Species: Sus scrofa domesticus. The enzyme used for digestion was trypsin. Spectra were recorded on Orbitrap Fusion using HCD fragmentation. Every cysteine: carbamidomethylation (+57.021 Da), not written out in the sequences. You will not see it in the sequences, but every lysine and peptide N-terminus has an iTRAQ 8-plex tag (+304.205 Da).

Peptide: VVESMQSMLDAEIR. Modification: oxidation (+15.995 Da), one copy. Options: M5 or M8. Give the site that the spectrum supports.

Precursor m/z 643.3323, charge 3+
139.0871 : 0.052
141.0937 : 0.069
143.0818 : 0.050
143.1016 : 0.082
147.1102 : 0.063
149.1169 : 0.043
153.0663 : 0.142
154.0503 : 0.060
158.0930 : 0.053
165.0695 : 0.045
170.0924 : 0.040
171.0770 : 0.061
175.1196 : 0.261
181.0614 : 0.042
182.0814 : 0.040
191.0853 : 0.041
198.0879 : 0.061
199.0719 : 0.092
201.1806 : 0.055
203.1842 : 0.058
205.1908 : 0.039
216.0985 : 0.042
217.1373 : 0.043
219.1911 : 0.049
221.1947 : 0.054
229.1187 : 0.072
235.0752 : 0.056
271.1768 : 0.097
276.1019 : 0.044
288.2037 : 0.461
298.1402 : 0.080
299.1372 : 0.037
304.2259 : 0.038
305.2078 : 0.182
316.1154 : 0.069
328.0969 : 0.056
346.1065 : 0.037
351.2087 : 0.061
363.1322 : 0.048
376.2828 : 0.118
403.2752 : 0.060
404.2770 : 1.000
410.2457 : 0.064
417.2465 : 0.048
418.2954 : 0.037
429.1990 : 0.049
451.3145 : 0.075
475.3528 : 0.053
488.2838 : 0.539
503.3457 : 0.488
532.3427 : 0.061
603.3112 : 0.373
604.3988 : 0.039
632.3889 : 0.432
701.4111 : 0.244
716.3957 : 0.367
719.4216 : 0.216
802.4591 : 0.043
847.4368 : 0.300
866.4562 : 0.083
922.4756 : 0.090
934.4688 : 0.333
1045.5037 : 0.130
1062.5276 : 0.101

The position is M5, as in VVESM(ox)QSMLDAEIR. Compatible with y7 at 847.4368, y8 at 934.4688 and y9 at 1062.5276: M5. Not compatible: M8.

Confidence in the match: 0.99
Labelled peaks: 175.1196 y1 +R, 288.2037 y2 +I, 417.2465 y3 +E, 488.2838 y4 +A, 603.3112 y5 +D, 716.3957 y6 +L, 847.4368 y7 +M, 934.4688 y8 +S, 1062.5276 y9 +Q, 503.3457 b2 +VV, 632.3889 b3 +E, 719.4216 b4 +S, 866.4562 b5 +M(ox), 158.0930 y1-NH3, 271.1768 y2-NH3, 1045.5037 y9-NH3, 701.4111 b4-H2O, 802.4591 b5-CH4SO, 376.2828 a1, 475.3528 a2, 604.3988 a3, 198.0879 int. QS-H2O, 216.0985 int. QS, 229.1187 int. VE, 235.0752 int. SM(ox), 276.1019 int. M(ox)Q, 316.1154 int. DAE, 363.1322 int. SM(ox)Q, 429.1990 int. LDAE